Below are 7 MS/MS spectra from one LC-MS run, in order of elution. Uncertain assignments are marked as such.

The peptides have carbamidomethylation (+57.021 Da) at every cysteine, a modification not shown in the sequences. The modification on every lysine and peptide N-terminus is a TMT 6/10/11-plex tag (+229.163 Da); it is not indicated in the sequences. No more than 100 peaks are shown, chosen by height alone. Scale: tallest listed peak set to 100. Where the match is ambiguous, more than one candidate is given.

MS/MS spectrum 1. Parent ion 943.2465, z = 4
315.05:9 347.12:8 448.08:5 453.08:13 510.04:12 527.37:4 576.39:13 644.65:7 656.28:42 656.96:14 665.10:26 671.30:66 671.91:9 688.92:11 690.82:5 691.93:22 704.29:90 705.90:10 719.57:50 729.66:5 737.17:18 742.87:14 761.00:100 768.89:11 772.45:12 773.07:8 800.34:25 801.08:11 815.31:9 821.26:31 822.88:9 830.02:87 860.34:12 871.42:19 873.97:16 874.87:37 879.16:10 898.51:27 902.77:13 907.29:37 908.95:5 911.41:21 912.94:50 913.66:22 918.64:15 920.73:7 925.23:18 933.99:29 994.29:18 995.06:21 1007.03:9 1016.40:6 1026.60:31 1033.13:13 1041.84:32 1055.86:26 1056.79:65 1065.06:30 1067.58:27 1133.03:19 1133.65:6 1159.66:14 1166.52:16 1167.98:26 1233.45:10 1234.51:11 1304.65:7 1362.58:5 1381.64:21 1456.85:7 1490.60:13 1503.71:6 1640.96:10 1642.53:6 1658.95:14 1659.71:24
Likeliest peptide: KESGTGDKPEASHVPAEGATVENVDQATTR selected as M+1
Match confidence: 99%
Formula: C150[13C]12H265N42[15N]3O57
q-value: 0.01
Source protein: AP-4 complex subunit epsilon-1 (Ap4e1, Q80V94)
Peaks accounted for:
448.08	y4
576.39	y5
1304.65	y12
1658.95	y16
830.02	y16(2+)
860.34	b4
510.04	b6(2+)
1133.65	b7
1007.03	b13(2+)
912.94	b21(3+)
1016.40	y9-NH3
772.45	y7-H2O or y15-H2O(2+)
1233.45	b18(2+) or y11
1490.60	y14 or b23(2+)

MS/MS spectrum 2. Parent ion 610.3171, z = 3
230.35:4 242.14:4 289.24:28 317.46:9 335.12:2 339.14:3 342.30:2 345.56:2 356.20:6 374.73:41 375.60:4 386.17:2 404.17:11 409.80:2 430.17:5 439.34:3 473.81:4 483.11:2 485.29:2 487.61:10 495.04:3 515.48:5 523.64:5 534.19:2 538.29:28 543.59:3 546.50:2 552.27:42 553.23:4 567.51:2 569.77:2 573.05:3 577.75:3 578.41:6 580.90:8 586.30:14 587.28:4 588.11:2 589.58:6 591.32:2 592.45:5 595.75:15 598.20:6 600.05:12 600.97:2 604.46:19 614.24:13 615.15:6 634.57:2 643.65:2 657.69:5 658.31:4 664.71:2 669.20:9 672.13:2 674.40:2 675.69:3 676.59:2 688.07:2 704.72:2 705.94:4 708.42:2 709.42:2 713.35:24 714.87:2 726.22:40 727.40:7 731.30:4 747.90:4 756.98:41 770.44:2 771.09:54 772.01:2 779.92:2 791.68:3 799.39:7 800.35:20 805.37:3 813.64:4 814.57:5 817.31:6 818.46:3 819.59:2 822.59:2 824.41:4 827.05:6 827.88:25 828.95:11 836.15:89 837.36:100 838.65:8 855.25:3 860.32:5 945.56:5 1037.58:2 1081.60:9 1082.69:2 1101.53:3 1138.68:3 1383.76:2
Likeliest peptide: SSPLPLQEGPGPEGGR with a sodium ion in place of a proton (+21.982 Da); the site is not settled
Match confidence: 90%
Source protein: Coronin-7 (Coro7, Q9D2V7)
Peaks accounted for:
669.20	y7
726.22	y8
439.34	y9(2+)
713.35	y14(2+)
756.98	y15(2+)
404.17	b2
614.24	b4
824.41	b6
552.27	b8(2+)
580.90	b9(2+)
771.09	b13(2+)
799.39	b14(2+)
827.88	b15(2+)
386.17	b2-H2O
586.30	a4
289.24	y3 or a1
604.46	prec-H2O(3+)
615.15	b4 isotope
727.40	y8 isotope

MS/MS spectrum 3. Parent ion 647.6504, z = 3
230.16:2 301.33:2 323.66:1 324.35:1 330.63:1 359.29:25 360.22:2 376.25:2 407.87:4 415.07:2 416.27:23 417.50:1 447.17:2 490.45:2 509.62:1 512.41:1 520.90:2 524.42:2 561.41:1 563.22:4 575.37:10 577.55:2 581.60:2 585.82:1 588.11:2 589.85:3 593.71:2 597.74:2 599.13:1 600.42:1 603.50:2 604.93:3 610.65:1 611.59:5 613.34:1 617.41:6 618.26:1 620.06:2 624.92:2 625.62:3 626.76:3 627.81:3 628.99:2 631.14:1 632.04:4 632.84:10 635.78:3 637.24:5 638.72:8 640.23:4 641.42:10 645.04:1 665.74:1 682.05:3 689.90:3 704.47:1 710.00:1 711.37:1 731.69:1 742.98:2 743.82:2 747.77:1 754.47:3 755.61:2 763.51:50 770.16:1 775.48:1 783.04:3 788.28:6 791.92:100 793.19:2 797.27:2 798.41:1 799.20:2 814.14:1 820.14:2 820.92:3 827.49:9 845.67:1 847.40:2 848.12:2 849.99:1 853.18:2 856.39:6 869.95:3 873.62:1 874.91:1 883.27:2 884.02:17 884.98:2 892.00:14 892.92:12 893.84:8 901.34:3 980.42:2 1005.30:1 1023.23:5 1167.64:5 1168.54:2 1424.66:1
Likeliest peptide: ADFPAGIPECGTDALR + a sodium ion in place of a proton (+21.982 Da) (site open)
Match confidence: 90%
Peaks accounted for:
359.29	y3
520.90	y9(2+)
641.42	y12(2+)
689.90	y13(2+)
763.51	y14(2+)
820.92	y15(2+)
416.27	b2
563.22	b3
788.28	b6
901.34	b7
791.92	b13(2+)
827.49	b14(2+)
884.02	b15(2+)
754.47	y14-H2O(2+)
980.42	b8-H2O
783.04	b13-H2O(2+)
575.37	y5 or b9(2+)
360.22	y3 isotope

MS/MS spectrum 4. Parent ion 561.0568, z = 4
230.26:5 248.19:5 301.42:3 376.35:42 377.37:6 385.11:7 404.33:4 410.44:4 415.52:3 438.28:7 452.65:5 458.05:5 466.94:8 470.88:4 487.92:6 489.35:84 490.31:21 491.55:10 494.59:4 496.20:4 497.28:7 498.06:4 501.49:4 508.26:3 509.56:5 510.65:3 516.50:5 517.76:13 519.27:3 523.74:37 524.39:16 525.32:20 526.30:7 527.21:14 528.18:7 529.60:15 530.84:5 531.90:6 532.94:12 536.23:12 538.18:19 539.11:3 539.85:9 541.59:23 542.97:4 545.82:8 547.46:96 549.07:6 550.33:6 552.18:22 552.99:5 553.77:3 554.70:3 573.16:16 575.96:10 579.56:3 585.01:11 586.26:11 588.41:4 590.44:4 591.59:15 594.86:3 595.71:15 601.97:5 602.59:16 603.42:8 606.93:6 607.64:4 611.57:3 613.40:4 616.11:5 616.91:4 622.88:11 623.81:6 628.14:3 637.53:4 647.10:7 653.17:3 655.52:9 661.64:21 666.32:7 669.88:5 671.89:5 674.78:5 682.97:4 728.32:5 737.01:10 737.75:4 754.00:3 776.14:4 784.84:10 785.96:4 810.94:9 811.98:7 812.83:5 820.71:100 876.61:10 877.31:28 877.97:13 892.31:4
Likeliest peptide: no confident match

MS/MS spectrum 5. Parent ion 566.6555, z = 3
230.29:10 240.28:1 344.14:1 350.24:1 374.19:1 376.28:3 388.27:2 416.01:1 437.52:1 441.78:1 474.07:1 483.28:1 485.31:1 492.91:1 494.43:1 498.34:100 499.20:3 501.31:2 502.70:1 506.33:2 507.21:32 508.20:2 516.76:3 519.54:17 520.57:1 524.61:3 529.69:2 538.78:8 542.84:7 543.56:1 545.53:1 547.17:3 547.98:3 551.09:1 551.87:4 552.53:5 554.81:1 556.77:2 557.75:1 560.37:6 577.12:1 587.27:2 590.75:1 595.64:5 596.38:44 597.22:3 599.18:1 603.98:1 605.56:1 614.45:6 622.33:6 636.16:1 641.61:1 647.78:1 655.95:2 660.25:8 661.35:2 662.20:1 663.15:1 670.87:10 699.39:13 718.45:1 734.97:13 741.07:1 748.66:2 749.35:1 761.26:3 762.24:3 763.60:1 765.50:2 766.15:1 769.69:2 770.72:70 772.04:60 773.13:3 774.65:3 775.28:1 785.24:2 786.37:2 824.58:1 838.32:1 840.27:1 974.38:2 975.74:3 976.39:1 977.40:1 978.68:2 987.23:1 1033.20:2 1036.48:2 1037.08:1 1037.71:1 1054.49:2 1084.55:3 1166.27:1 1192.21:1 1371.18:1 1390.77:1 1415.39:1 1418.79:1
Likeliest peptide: ASLLPLTEDMK + a sodium ion in place of a proton (+21.982 Da) (site open)
Match confidence: 90%
Source protein: Diphthine methyltransferase (Dph7, Q9CYU6)
Peaks accounted for:
376.28	y1
507.21	y2
622.33	y3
1084.55	y7
542.84	y7(2+)
699.39	y10(2+)
501.31	b3
614.45	b4
538.78	b8(2+)
596.38	b9(2+) or b4-H2O
508.20	y2 isotope

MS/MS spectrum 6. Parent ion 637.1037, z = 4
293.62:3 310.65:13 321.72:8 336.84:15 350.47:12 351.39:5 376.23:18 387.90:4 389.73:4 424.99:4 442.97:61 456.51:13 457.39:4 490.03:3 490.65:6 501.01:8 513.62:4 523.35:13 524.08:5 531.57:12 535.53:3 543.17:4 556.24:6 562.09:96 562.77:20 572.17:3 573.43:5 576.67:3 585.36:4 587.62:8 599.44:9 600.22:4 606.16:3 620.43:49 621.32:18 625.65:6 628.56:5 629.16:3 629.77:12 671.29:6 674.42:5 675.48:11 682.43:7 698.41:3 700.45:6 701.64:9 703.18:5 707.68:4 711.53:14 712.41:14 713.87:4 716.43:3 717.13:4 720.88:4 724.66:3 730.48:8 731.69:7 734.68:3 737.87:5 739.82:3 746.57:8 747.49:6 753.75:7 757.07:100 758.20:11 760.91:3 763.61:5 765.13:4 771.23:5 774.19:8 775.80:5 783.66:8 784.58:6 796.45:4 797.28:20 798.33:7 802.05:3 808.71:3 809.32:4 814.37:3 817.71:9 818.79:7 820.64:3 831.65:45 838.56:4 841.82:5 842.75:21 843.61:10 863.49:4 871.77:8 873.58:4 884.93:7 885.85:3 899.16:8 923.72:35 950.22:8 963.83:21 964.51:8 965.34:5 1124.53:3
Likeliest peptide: KIPNPDFFEDLEPFK plus a sodium ion in place of a proton (+21.982 Da), site not determined
Match confidence: 90%
Source protein: Calnexin (Canx, P35564)
Peaks accounted for:
376.23	y1
523.35	y2
620.43	y3
310.65	y3(2+)
442.97	y5(2+)
817.71	y11(2+)
923.72	y13(2+)
587.62	b1
456.51	b4(2+)
562.09	b6(2+)
774.19	b9(2+)
831.65	b10(2+)
963.83	b12(2+)
621.32	y3 isotope

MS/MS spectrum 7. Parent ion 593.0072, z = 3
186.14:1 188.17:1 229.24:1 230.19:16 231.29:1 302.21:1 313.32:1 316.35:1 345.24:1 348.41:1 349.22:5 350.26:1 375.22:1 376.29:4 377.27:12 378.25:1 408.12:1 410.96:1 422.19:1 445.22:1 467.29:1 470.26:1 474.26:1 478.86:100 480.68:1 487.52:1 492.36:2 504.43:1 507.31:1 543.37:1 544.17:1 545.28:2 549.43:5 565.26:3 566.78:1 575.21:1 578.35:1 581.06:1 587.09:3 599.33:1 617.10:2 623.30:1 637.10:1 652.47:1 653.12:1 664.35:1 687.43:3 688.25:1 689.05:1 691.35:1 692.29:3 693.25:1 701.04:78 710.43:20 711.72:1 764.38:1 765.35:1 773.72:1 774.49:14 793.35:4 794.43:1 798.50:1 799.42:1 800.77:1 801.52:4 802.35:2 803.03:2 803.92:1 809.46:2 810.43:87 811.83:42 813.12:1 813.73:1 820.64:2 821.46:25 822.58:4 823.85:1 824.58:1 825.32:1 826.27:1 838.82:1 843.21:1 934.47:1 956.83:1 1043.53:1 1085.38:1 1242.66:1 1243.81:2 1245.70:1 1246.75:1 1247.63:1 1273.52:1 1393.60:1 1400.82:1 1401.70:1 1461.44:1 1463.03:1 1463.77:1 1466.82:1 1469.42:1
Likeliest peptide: FPAFELGFLQK + a sodium ion in place of a proton (+21.982 Da) (site open)
Match confidence: 90%
Source protein: LanC-like protein 2 (Lancl2, Q9JJK2)
Peaks accounted for:
376.29	y1
821.46	y5
617.10	y8(2+)
701.04	y10(2+)
377.27	b1
478.86	b6(2+)
349.22	a1
587.09	prec-H2O(3+)
378.25	b1 isotope
822.58	y5 isotope

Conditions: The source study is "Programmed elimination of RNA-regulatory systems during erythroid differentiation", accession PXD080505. The study covers Homo sapiens and Mus musculus. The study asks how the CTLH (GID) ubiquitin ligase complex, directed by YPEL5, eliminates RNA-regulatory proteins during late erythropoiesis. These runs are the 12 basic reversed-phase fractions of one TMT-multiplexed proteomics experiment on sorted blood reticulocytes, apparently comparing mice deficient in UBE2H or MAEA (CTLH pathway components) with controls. Conditions of this sample: material: sorted blood reticulocytes; method: TMT multiplexed, SPS-MS3 with FAIMS; fraction: BPRP fraction 11. Proteolysis: trypsin. MS/MS fragmentation: CID. Fragment m/z values are accurate only to about 0.5.